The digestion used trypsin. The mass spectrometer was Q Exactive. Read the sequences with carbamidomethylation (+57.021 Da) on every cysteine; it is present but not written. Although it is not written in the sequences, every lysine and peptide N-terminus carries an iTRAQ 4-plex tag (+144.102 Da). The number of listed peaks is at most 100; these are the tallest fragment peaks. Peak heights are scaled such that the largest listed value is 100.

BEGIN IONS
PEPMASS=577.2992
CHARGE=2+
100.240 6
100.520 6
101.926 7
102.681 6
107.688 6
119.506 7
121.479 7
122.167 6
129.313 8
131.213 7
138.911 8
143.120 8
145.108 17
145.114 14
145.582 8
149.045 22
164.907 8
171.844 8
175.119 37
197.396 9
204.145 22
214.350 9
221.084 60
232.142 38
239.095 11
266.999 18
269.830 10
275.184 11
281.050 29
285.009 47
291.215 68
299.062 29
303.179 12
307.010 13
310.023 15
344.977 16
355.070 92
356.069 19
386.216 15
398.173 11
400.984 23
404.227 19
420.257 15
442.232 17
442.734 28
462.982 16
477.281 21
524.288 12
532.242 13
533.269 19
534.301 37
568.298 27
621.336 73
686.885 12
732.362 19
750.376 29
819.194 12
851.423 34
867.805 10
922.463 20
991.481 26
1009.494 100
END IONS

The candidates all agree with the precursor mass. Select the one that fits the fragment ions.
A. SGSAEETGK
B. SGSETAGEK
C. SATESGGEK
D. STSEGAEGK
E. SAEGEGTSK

Choice C (SATESGGEK).

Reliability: 99%
Peaks accounted for: 145.108 is tag ion; 204.145 is a1; 232.142 is b1; 275.184 is a2; 291.215 is y1; 303.179 is b2; 386.216 is b3-H2O; 404.227 is b3; 420.257 is y2; 477.281 is y3; 533.269 is b4; 534.301 is y4; 568.298 is parent-H2O²⁺; 621.336 is y5; 732.362 is y6-H2O; 750.376 is y6; 851.423 is y7; 922.463 is y8